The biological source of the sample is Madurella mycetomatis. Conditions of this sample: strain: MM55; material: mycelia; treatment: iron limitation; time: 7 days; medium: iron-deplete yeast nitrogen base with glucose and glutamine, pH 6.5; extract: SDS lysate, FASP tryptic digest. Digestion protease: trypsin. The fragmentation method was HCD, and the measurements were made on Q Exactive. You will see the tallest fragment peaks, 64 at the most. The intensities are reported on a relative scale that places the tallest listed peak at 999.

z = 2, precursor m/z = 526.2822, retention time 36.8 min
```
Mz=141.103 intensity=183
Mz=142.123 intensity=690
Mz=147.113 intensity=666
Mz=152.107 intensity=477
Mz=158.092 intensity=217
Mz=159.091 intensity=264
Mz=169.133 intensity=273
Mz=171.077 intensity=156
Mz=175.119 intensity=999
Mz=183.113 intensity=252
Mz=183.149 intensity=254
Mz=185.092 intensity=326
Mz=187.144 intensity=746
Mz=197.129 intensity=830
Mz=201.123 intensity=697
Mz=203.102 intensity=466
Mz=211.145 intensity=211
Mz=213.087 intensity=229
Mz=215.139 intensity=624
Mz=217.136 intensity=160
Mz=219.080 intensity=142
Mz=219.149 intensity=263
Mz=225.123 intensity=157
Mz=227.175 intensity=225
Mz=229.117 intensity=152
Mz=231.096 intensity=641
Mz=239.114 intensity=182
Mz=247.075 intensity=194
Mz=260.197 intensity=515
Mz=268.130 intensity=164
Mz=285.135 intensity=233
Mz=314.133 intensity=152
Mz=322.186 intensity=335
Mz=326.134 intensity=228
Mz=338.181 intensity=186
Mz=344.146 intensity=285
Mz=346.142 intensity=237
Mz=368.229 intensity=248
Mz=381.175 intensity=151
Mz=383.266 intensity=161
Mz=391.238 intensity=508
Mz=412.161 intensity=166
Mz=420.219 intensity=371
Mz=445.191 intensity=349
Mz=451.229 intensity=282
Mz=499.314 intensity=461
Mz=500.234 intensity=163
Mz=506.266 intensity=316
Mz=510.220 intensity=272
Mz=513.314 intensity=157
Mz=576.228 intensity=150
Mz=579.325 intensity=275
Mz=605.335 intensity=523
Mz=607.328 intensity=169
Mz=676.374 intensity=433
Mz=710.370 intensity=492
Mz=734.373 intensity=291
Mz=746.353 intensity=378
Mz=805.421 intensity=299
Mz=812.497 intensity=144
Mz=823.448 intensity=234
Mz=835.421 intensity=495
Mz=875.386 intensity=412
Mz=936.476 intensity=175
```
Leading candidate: DLIMKEFR
Chance of being right: 0.99
Precursor error: -3.2 ppm | Bonds covered: 6 of 7 | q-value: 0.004 | Protein: ATP-dependent RNA helicase eIF4A (MMYC01_208751, A0A175VR56) | Residues: 303-310 | Organism: Madurella mycetomatis | Precursor neutral mass: 1050.550 Da
Fragment ions: 175.119 y1+ | 201.123 a2+ | 710.370 y5+ | 322.186 y2+ | 451.229 y3+ | 579.325 y4+ | 823.448 y6+ | 158.092 y1-NH3+ | 229.117 b2+